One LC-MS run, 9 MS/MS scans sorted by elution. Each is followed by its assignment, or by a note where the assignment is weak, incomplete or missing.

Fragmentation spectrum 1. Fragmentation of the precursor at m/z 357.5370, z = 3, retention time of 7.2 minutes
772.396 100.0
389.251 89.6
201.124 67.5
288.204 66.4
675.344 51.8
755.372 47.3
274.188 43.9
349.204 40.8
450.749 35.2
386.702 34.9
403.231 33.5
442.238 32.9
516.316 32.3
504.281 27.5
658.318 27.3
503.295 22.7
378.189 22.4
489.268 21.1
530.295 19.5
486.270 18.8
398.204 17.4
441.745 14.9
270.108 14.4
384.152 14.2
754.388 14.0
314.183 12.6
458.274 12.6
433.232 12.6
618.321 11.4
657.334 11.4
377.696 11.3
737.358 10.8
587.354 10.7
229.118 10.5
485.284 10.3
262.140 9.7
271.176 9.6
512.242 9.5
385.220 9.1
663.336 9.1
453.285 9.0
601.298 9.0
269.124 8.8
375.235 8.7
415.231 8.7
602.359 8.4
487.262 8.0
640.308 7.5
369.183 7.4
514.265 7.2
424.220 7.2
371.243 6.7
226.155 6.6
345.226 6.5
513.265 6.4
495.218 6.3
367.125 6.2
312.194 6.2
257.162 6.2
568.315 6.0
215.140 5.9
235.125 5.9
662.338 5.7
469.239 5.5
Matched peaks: 288.20 y2, 389.25 y3, 503.30 y4, 618.32 y5, 675.34 y6, 772.40 y7, 386.70 y7++, 450.75 y8++, 453.29 b5, 568.32 b6, 271.18 y2-NH3, 371.24 y3-H2O, 485.28 y4-H2O, 486.27 y4-NH3, 601.30 y5-NH3, 657.33 y6-H2O, 658.32 y6-NH3, 754.39 y7-H2O, 755.37 y7-NH3, 377.70 y7-H2O++, 378.19 y7-NH3++, 441.75 y8-H2O++, 442.24 y8-NH3++, 215.14 internal-TI, 226.16 internal-KP, 270.11 internal-PGN[Deamidated], 384.15 internal-PGN[Deamidated]N, 398.20 internal-KPGN[Deamidated]
Proposed sequence: GLKPGN[Deamidated]NTIR
Est. probability: 90%
Lower-ranked matches: GLKPGNN[Deamidated]TIR (prob. 10%)
Bonds covered: 7 of 9

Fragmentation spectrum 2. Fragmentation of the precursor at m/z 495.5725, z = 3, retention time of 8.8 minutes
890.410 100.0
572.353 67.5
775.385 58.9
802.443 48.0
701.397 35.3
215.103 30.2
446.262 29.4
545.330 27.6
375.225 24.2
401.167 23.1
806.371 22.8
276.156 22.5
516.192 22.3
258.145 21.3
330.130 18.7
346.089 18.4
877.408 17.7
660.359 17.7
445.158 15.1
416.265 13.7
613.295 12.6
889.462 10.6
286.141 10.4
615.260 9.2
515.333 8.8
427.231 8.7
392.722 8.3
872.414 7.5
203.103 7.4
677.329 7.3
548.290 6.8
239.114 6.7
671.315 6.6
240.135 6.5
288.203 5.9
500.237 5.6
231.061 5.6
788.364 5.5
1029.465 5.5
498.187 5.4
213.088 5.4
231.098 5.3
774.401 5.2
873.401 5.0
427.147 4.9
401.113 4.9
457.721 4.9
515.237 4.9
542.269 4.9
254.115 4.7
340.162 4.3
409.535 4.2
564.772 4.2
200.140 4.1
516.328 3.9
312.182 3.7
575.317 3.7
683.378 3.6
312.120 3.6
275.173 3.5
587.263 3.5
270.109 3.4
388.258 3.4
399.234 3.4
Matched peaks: 312.18 y2, 542.27 y4, 671.32 y5, 457.72 y7++, 1029.47 y8, 515.24 y8++, 564.77 y9++, 613.30 y10++, 587.26 b11++
Proposed sequence: GTTPVDDKETEHR
Est. probability: 90%
Bonds covered: 7 of 12

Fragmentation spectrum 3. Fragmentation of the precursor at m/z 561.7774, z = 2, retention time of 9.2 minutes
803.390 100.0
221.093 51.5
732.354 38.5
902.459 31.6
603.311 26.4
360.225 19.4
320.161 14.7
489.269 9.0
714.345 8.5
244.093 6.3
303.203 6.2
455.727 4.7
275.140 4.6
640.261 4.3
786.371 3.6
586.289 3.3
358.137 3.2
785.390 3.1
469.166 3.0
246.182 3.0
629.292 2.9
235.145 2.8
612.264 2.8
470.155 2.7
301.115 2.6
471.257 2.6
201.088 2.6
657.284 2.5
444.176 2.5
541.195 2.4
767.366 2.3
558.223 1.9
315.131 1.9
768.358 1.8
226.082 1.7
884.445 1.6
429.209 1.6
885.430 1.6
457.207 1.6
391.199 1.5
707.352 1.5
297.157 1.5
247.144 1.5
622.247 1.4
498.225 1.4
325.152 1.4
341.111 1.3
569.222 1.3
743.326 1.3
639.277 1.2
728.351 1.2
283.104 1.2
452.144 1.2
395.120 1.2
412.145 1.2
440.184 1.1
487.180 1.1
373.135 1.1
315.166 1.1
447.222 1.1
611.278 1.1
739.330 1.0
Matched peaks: nothing assigned
Proposed sequence: not identified

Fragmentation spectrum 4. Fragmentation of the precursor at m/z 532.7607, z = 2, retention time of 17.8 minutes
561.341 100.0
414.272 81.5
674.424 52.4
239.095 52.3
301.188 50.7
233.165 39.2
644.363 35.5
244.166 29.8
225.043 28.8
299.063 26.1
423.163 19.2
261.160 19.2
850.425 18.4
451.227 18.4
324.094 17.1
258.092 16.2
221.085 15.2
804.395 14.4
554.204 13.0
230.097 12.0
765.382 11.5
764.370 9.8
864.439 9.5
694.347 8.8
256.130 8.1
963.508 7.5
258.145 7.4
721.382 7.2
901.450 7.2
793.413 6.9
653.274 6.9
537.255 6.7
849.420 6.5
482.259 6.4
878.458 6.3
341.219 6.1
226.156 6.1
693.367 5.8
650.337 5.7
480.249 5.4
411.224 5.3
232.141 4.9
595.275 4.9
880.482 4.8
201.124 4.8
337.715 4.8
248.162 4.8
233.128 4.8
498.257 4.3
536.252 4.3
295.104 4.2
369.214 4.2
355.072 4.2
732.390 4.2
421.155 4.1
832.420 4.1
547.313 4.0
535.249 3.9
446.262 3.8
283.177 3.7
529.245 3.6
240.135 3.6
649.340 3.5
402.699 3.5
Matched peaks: 446.26 y4, 547.31 y5, 644.36 y6, 804.40 y7, 402.70 y7++, 901.45 y8, 451.23 y8++, 421.16 b3, 258.15 y2-H2O, 233.13 a2
Proposed sequence: YPC[Carbamidomethyl]PTGIEK
Est. probability: 85%
Bonds covered: 5 of 8

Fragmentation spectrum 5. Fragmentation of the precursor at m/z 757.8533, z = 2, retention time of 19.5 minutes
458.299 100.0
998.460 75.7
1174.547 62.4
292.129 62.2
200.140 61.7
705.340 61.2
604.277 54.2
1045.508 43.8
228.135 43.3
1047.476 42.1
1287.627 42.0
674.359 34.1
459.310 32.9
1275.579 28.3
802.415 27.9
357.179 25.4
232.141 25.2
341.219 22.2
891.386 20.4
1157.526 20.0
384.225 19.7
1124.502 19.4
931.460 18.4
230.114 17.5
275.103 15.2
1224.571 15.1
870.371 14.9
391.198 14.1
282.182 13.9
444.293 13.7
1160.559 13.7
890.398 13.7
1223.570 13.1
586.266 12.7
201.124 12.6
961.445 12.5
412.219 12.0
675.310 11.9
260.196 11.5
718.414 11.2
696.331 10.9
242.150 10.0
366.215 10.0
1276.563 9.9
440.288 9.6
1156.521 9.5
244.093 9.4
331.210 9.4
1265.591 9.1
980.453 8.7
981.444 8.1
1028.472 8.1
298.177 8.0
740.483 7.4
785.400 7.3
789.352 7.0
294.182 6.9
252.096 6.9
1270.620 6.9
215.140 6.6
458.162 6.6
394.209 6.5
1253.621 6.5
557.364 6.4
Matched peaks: 604.28 y5, 675.31 y6, 789.35 y7, 890.40 y8, 961.45 y9, 1124.50 y10, 1223.57 y11, 292.13 b2, 391.20 b3, 586.27 y5-H2O, 275.10 b2-NH3, 1224.57 y11 13C
Proposed sequence: YQVYATNAPC[Carbamidomethyl]E[Methyl]GK
Est. probability: 80%

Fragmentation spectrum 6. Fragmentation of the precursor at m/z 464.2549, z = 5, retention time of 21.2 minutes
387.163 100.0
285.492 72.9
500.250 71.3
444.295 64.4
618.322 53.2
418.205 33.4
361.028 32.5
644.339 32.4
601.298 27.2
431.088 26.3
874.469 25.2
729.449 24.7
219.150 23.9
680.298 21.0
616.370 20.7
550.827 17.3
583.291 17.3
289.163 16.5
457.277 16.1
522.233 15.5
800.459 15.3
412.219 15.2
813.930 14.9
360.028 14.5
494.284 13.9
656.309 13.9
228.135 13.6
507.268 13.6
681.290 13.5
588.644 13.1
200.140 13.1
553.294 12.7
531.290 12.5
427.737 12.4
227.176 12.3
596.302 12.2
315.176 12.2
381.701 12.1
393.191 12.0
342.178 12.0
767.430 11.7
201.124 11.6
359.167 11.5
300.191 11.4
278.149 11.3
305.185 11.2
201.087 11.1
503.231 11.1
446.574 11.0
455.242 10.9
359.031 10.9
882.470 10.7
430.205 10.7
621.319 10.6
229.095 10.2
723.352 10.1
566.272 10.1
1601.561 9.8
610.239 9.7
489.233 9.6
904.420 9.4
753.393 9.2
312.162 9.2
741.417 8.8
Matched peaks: 289.16 y3, 418.21 y4, 531.29 y5, 618.32 y6, 874.47 y8, 494.28 y9++, 550.83 y10++, 813.93 y16++, 882.47 y17++, 588.64 y17+++, 601.30 y6-NH3
Proposed sequence: VINNLHSSTGGHLIAK[Carbamidomethyl]SIEGGR
Est. probability: 40%

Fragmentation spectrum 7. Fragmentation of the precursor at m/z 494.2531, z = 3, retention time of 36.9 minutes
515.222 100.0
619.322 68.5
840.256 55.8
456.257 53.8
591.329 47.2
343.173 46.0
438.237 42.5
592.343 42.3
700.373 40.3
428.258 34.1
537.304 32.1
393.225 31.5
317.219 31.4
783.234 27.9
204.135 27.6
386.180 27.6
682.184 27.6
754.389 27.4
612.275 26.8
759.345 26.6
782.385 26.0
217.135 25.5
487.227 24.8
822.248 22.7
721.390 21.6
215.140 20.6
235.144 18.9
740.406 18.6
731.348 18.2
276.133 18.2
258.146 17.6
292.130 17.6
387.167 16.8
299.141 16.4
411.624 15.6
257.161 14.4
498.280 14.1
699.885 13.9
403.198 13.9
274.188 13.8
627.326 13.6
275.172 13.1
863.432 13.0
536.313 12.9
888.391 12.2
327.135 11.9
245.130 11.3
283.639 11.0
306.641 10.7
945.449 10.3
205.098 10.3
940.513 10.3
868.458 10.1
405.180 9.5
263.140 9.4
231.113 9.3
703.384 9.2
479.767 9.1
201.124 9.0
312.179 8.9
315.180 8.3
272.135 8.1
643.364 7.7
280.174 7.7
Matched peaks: 204.14 y2, 317.22 y3, 592.34 y5, 721.39 y6, 868.46 y7, 272.14 b2, 386.18 b3, 515.22 b4, 612.28 b5, 306.64 b5++, 759.35 b6, 888.39 b7, 703.38 y6-H2O, 487.23 a4, 731.35 a6, 387.17 internal-EFQ-H2O, 405.18 internal-EFQ
Proposed sequence: DRNEPFEFQLGK isolated at M+1
Est. probability: 90%
Bonds covered: 8 of 11

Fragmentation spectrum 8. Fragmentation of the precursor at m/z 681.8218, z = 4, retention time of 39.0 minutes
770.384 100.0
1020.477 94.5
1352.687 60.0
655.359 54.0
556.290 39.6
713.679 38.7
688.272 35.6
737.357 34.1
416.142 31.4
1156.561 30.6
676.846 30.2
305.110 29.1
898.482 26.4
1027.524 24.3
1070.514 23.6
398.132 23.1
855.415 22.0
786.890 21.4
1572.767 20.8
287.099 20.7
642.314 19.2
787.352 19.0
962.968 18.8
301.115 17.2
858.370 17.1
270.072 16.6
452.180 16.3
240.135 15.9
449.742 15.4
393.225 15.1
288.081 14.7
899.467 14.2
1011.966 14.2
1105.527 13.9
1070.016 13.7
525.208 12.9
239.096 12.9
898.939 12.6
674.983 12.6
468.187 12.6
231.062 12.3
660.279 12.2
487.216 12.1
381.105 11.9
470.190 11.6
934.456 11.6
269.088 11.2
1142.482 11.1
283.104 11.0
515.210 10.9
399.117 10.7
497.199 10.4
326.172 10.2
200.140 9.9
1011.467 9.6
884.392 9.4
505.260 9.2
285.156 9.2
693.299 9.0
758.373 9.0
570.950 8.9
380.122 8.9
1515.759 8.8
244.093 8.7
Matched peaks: 393.23 y3, 556.29 y4, 655.36 y5, 770.38 y6, 898.48 y7, 449.74 y7++, 1027.52 y8, 1156.56 y9, 1352.69 y11, 676.85 y11++, 1515.76 y12, 758.37 y12++, 1572.77 y13, 786.89 y13++, 855.42 y14++, 898.94 y15++, 934.46 y16++, 962.97 y17++, 642.31 y17+++, 1020.48 y18++, 1070.02 y19++, 713.68 y19+++, 1105.53 y20++, 737.36 y20+++, 231.06 b2, 288.08 b3, 416.14 b4, 515.21 b5, 505.26 y8-H2O++, 1011.47 y18-H2O++, 1011.97 y18-NH3++, 270.07 b3-H2O, 398.13 b4-H2O, 399.12 b4-NH3, 497.20 b5-H2O, 487.22 a5, 244.09 internal-N[Deamidated]GA, 285.16 internal-GQV, 301.12 internal-N[Deamidated]GQ, 326.17 internal-PVE, 1070.51 y19++ 13C
Proposed sequence: DN[Deamidated]GQVAVN[Deamidated]GASHGYPVEEKDVYAFR
Est. probability: 90%
Bonds covered: 20 of 24

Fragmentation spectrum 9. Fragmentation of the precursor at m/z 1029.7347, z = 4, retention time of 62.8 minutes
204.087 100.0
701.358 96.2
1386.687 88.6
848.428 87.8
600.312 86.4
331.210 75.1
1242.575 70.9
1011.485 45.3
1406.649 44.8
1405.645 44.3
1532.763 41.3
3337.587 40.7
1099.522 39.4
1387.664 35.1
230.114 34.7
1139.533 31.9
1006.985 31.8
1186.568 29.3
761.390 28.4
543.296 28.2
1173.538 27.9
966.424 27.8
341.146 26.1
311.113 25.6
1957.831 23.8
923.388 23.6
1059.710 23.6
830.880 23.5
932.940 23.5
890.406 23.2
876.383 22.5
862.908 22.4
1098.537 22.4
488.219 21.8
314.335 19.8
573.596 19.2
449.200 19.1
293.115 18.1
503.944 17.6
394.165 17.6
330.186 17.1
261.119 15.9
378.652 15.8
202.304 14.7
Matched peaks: 331.21 y3, 543.30 y5, 600.31 y6, 701.36 y7, 848.43 y8, 1011.49 y9, 1098.54 y10, 1242.58 y12, 1405.65 y13, 1139.53 y32+++, 449.20 b4, 890.41 b8-H2O, 341.15 internal-PNE, 394.17 internal-YET, 488.22 internal-FPNE, 1406.65 y13 13C
Proposed sequence: VGYETFPNEFTSADGKPAHNDLGLFYGSSYFTGPDGVR isolated at M+3
Est. probability: 80%

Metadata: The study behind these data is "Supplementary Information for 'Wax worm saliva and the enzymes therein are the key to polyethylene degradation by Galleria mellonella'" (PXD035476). Source organism: Galleria mellonella. The study asks whether wax worm (Galleria mellonella larva) saliva and its enzymes oxidize and depolymerize polyethylene. Saliva proteins were profiled by shotgun proteomics, and fractions from size exclusion and ion exchange chromatography were analysed to narrow down candidate oxidases. Saliva diluted in Tris-Cl/NaCl/DTT/glycerol buffer; tryptic peptides separated on Easy-nLC 1000 with PepMap C18 (15 cm), 60 min gradient; Q Exactive HF, data-dependent top-15 HCD, positive mode; Sequest/Proteome Discoverer search. Sample details: material: saliva; time: larva; medium: beeswax. Proteolytic enzyme: trypsin. MS/MS acquired on Q Exactive HF.